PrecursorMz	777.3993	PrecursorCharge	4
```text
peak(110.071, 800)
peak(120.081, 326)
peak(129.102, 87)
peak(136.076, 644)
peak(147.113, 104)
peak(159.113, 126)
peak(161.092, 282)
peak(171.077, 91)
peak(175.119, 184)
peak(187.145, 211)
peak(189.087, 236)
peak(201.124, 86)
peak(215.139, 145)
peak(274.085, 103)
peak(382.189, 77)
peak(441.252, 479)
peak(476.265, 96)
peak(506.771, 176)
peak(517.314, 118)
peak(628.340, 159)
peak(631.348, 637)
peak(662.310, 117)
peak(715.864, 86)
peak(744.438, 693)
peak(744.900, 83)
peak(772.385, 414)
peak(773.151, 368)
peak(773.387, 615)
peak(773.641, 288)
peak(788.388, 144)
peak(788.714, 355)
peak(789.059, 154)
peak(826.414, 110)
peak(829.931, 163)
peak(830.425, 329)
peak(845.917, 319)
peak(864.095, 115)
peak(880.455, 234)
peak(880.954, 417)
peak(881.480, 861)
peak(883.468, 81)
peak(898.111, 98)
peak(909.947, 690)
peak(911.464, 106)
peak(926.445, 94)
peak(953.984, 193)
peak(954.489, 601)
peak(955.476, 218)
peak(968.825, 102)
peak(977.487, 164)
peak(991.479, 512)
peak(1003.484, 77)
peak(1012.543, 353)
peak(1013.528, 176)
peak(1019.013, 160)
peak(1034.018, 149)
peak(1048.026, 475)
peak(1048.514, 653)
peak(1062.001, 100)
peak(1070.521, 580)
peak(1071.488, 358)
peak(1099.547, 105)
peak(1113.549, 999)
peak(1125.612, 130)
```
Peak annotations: 175.119 (y1 +R); 517.314 (y5); 631.348 (y6 +N); 744.438 (y7 +L); 881.480 (y8 +H); 441.252 (y8²⁺); 1012.543 (y9 +M); 506.771 (y9²⁺); 1125.612 (y10 +L); 772.385 (b13²⁺); 845.917 (b14²⁺ +F); 909.947 (b15²⁺ +Q); 991.479 (b16²⁺ +Y); 1048.026 (b17²⁺ +L); 1113.549 (b18²⁺ +M); 788.388 (b19³⁺ +H); 864.095 (b21³⁺ +LN); 830.425 (y14-H2O²⁺); 159.113 (a2); 773.151 (precursor-NH3⁴⁺); 187.145 (internal TL-CO); 201.124 (internal VT); 215.139 (internal TL); 382.189 (internal LMH); 110.071 (immonium H); 120.081 (immonium F); 136.076 (immonium Y)
Best hit: SVTQRWERGEISNFQYLMHLNTLAGR
Certainty: very likely, 90%
Modifications: none; Molecular formula: C136H212N42O40S; Calculated mass: 3105.5567 Da; Precursor error: +3.7 ppm; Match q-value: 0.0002; Measured neutral mass: 3105.568 Da; Order not shown by the fragments: S1-N13, T22-G25

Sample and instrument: The study covers Homo sapiens and Mus musculus. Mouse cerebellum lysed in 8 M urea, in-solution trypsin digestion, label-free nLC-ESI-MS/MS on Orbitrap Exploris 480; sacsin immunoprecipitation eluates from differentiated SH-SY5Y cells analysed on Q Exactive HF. Experimental condition: strain: C57BL/6; material: cerebellum; genotype: Sacs knockout; extract: whole tissue lysate (8 M urea); method: Orbitrap Exploris 480. Enzyme: trypsin. The experiment used HCD for fragmentation.